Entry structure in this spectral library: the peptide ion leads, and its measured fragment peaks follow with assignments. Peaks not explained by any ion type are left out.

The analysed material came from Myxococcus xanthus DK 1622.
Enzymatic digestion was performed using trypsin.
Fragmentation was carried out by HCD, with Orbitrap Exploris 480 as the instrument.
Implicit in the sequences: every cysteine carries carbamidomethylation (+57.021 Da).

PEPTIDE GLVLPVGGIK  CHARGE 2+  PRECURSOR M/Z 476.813
• 260.198:1 "y2"
• 270.182:44 "b3"
• 285.684:16 "y6²⁺"
• 311.172:5 "internal PVGG"
• 317.219:2 "y3"
• 342.227:3 "y7²⁺"
• 355.271:2 "a4"
• 374.240:10 "y4"
• 383.266:2 "b4"
• 424.255:8 "internal PVGGI"
• 467.809:1 "precursor-H2O²⁺"
• 473.309:4 "y5"
• 570.361:100 "y6"
• 683.446:52 "y7"
• 782.514:34 "y8"
Reliability: secure, 99%

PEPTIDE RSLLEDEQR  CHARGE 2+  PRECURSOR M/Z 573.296
• 286.149:9 "y2-NH3"
• 303.178:100 "y2"
• 432.220:71 "y3"
• 470.312:11 "b4"
• 547.251:15 "y4"
• 564.300:24 "precursor-H2O²⁺"
• 564.788:99 "precursor-NH3²⁺"
• 599.351:21 "b5"
• 697.354:9 "b6-NH3"
• 714.378:84 "b6"
• 843.420:68 "b7"
• 902.459:7 "y7"
• 943.488:8 "a8"
• 971.488:16 "b8"
• 989.492:29 "y8"
Reliability: secure, 99%

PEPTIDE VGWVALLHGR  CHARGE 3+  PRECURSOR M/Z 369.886
• 251.150:4 "internal LH"
• 258.160:20 "internal WV-CO"
• 284.196:4 "internal VAL"
• 286.155:6 "internal WV"
• 298.188:10 "y5²⁺"
• 333.706:26 "y6²⁺"
• 343.176:20 "b3"
• 352.171:5 "y3-NH3"
• 357.191:4 "internal WVA"
• 383.240:23 "y7²⁺"
• 414.212:8 "internal GWVA"
• 467.766:11 "y8-NH3²⁺"
• 476.280:3 "y8²⁺"
• 482.283:40 "y4"
• 504.791:11 "y9²⁺"
• 578.347:2 "y5-NH3"
• 595.367:41 "y5"
• 649.376:4 "y6-NH3"
• 666.405:100 "y6"
• 748.446:2 "y7-NH3"
• 765.472:44 "y7"
Reliability: secure, 98%

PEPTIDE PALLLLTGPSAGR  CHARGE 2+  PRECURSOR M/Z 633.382
• 282.181:95 "b3"
• 303.178:16 "y3"
• 340.261:7 "internal LLL"
• 367.273:24 "a4"
• 395.266:54 "b4"
• 480.358:14 "a5"
• 487.265:18 "y5"
• 508.350:38 "b5"
• 544.285:62 "y6"
• 621.434:17 "b6"
• 645.332:100 "y7"
• 704.471:5 "b7-H2O"
• 722.477:4 "b7"
• 758.423:95 "y8"
• 871.500:87 "y9"
• 984.584:43 "y10"
• 1097.667:23 "y11"
• 1168.714:11 "y12"
Reliability: secure, 99%

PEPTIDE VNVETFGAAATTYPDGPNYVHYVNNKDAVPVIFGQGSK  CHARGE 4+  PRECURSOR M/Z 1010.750
• 313.187:13 "b3"
• 414.235:4 "a4"
• 442.228:11 "b4"
• 466.767:6 "y9²⁺"
• 472.222:4 "internal NNKD"
• 476.250:4 "y5"
• 525.270:5 "b5-H2O"
• 543.281:6 "b5"
• 623.317:6 "y6"
• 672.339:5 "b6-H2O"
• 673.332:4 "b6-NH3"
• 690.347:7 "b6"
• 736.404:6 "y7"
• 747.371:6 "b7"
• 800.394:4 "b8-H2O"
• 818.408:6 "b8"
• 889.448:7 "b9"
• 905.789:15 "y25³⁺"
• 932.521:47 "y9"
• 960.148:14 "y26³⁺"
• 987.031:4 "y18²⁺"
• 1027.515:5 "y28³⁺"
• 1027.852:10 "y28³⁺ 13C"
• 1051.207:4 "y29³⁺"
• 1051.535:11 "y29³⁺ 13C"
• 1102.637:5 "y11"
• 1117.572:5 "y32³⁺"
• 1214.648:5 "y22-H2O²⁺"
• 1215.133:7 "y22-NH3²⁺"
• 1217.677:5 "y12"
• 1243.623:6 "y23-NH3²⁺"
• 1252.144:14 "y23²⁺"
• 1309.671:6 "y24²⁺"
• 1349.692:5 "y25-NH3²⁺"
• 1358.202:54 "y25²⁺"
• 1358.700:100 "y25²⁺ 13C"
• 1439.735:9 "y26²⁺"
• 1490.240:8 "y27²⁺"
• 1540.774:5 "y28²⁺"
• 1541.274:11 "y28²⁺ 13C"
Reliability: secure, 99%